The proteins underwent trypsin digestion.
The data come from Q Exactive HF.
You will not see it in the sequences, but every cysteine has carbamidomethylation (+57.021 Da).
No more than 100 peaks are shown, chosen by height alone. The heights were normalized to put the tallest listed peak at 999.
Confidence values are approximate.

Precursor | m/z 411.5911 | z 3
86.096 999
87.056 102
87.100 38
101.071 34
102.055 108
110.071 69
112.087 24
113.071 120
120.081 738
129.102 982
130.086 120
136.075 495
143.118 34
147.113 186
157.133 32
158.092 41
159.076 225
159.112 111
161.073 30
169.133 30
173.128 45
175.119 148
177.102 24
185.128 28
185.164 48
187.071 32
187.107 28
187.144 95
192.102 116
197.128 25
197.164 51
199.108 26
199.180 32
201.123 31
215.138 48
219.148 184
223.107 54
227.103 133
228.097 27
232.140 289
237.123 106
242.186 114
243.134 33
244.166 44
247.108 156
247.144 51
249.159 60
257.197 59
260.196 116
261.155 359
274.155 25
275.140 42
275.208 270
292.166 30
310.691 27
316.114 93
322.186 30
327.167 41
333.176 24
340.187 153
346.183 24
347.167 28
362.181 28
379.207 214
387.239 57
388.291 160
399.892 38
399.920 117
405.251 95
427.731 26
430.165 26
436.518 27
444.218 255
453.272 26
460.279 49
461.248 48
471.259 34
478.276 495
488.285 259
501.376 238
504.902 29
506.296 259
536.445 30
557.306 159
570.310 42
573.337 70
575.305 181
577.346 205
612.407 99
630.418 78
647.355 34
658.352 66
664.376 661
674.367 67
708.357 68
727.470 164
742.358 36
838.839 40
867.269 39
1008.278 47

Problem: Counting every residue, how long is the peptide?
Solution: It has 10 residues.

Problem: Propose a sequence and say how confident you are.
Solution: KYLTPEIIKK (confidence 99%)

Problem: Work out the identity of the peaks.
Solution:
147.113: y1 +K
275.208: y2 +K
388.291: y3 +I
501.376: y4 +I
630.418: y5 +E
727.470: y6 +P
292.166: b2 +KY
405.251: b3 +L
506.296: b4 +T
129.102: y1-H2O
130.086: y1-NH3
257.197: y2-H2O
612.407: y5-H2O
274.155: b2-H2O
275.140: b2-NH3
387.239: b3-H2O
488.285: b4-H2O
340.187: internal PEI
453.272: internal PEII
86.096: L/I immonium
102.055: E immonium
136.075: Y immonium
87.100: L/I immonium M+1
Looks chimeric with: SASVVGFR (2+, m/z 411.73): b2 159.076, y1 175.119, y2 322.186, y3 379.207, y4 478.276, y5 577.346, y6 664.376